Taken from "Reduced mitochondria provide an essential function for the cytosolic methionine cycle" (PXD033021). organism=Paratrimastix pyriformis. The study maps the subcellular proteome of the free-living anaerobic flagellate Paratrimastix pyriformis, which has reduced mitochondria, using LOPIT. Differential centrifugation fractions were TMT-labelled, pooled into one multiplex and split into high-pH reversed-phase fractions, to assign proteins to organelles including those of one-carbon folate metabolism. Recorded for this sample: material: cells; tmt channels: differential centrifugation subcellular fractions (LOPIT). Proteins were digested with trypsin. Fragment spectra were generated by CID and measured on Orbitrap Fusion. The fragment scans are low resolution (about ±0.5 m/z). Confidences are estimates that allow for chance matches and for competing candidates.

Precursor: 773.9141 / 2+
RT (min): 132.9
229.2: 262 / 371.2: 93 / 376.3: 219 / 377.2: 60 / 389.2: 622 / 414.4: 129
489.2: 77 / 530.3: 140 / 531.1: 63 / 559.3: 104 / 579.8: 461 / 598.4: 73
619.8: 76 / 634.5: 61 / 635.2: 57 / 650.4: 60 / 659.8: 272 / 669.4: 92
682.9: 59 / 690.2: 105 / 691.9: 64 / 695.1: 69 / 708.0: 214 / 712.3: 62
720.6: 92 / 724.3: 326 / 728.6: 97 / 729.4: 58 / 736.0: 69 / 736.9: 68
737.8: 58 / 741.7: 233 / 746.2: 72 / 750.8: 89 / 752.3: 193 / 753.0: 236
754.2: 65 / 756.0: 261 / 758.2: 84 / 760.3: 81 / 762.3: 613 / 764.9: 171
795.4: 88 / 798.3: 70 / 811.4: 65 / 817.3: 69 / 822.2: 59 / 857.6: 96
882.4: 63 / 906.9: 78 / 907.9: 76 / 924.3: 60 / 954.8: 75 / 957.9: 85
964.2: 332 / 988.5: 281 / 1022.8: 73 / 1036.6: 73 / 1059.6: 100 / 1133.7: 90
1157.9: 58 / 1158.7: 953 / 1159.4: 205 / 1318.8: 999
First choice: (+229.16)-ALPSASTMAVC(+57.02)PL
Reliability: 99%
Not ruled out: none
Theoretical neutral mass: 1545.8098 Da
Mass error: +2.5 ppm
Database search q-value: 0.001
Protein: Cation Diffusion Facilitator (PAPYR_6479, A0ABQ8UFA7)
Organism: Paratrimastix pyriformis
Cleavage: one end was not made by the enzyme
Residues whose order the peaks leave open: A1-L2, S6-T7, P12-L13
Annotation:
* 229.2 = y2+
* 371.2 = y3-H2O+
* 389.2 = y3+
* 414.4 = b2+
* 559.3 = y5+
* 598.4 = b4+
* 669.4 = b5+
* 690.2 = y6+
* 764.9 = prec-H2O++
* 857.6 = b7+
* 988.5 = b8+
* 1036.6 = y10+
* 1059.6 = b9+
* 1133.7 = y11+
* 1158.7 = b10+
* 1318.8 = b11+